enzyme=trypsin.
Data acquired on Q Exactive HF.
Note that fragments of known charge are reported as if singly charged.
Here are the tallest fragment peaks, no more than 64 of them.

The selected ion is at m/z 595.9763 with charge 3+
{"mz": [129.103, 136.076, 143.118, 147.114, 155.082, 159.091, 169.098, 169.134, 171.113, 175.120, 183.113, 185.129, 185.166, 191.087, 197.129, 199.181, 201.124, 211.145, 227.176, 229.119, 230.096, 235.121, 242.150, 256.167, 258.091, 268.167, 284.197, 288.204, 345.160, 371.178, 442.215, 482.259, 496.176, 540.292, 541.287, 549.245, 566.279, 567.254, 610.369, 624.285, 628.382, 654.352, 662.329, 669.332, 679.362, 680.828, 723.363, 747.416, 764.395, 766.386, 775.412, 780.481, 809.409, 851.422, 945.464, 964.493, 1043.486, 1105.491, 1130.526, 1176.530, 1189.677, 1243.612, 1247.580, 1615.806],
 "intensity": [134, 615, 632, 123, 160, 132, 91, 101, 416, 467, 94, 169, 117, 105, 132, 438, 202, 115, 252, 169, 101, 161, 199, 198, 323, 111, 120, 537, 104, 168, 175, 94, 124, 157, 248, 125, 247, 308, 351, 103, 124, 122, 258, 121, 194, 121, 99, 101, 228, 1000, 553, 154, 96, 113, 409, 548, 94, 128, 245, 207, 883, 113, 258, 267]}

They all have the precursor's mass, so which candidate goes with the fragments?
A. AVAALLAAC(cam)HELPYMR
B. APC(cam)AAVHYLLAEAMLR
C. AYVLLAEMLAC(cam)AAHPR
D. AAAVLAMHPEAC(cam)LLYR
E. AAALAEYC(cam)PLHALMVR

Which one? A, AVAALLAAC(cam)HELPYMR.

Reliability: 0.99
Peak identities: 175.120 -> y1 +R | 566.279 -> y4 +PYM | 679.362 -> y5 +L | 945.464 -> y7 +HE | 1105.491 -> y8 +C(cam) | 1176.530 -> y9 +A | 1247.580 -> y10 +A | 624.285 -> y10^2+ | 680.828 -> y11^2+ +L | 1615.806 -> y14 +AAL | 171.113 -> b2 +AV | 242.150 -> b3 +A | 549.245 -> y4-NH3 | 662.329 -> y5-NH3 | 143.118 -> a2 | 256.167 -> internal AAL | 136.076 -> imm(Y)